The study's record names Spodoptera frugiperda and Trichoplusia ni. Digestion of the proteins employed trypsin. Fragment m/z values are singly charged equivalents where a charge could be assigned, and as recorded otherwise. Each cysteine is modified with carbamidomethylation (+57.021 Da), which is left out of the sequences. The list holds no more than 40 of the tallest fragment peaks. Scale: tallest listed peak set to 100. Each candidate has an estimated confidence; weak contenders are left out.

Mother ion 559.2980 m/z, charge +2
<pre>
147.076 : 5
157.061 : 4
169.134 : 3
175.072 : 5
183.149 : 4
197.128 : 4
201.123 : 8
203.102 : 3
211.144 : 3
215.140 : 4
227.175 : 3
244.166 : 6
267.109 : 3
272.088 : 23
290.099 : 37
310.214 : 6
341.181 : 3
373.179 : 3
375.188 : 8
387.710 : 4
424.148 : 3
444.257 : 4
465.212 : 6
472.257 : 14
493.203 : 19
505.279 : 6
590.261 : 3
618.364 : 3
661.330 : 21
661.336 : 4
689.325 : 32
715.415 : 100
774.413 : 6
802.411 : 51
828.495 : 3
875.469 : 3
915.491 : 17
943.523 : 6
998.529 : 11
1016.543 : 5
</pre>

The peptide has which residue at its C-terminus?
Lysine, written K.

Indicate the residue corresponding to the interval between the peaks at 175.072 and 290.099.
Here the gap is 115.027, a match for aspartate (D) with its residue mass of 115.027.

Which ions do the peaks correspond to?
y2	244.166
y4	505.279
y5	618.364
y6	715.415
y7	828.495
y8	943.523
b2	175.072
b3	290.099
y3-NH3	341.181
b2-H2O	157.061
b3-H2O	272.088
a2	147.076
IP-CO internal	183.149
IP internal	211.144
PLFN internal	472.257

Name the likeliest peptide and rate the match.
- SSDIPLFNPK: very high

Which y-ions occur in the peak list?
y2, y4, y5, y6, y7 and y8.

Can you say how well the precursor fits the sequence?
The error is -0.1 ppm relative to the theoretical m/z of 559.2980.